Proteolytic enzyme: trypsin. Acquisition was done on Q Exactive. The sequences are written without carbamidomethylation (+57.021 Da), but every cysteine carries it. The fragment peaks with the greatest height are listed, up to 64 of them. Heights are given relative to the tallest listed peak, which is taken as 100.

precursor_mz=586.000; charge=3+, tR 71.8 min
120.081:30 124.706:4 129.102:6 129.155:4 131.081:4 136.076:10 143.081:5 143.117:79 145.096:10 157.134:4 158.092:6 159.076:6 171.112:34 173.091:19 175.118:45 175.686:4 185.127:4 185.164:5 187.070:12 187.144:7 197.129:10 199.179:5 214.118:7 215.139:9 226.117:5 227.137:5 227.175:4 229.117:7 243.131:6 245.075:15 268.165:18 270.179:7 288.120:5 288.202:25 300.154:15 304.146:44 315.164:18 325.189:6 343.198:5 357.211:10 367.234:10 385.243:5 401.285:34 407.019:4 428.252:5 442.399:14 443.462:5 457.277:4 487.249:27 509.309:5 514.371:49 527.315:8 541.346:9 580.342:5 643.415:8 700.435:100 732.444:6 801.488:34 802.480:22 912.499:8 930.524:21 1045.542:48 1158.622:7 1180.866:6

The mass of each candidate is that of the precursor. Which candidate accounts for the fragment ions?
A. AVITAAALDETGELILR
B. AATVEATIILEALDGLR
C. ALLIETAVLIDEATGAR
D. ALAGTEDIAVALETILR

Best fit: A
Matching the b and y ions to the spectrum gives 13 for A, 4 for B, 2 for C and 4 for D.

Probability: 0.99
Identified fragments: 700.44 is y6 | 143.12 is a2 | 514.37 is y4 | 1045.54 is y9 | 175.12 is y1 | 171.11 is b2 | 801.49 is y7 | 401.29 is y3 | 288.20 is y2 | 930.52 is y8 | 173.09 is internal TA | 315.16 is internal TAAA | 300.15 is internal ALD | 245.08 is internal DE | 187.07 is internal GE | 357.21 is internal ITAA | 145.10 is internal TA-28 | 197.13 is internal IT-18 | 367.23 is b4-18 | 215.14 is internal IT | 912.50 is y8-18 | 527.32 is b6 | 643.42 is y5 | 1158.62 is y10 | 229.12 is internal LD | 187.14 is internal IT-28 | 214.12 is internal AAA | 159.08 is internal TG | 158.09 is y1-17 | 243.13 is internal EL | 580.34 is b7-18 | 509.31 is b6-18 | 199.18 is internal LI-28 | 288.12 is internal ETG | 385.24 is b4 | 143.08 is internal AA | 157.13 is internal AL-28 | 131.08 is internal TG-28 | 227.18 is internal LI | 185.13 is internal AL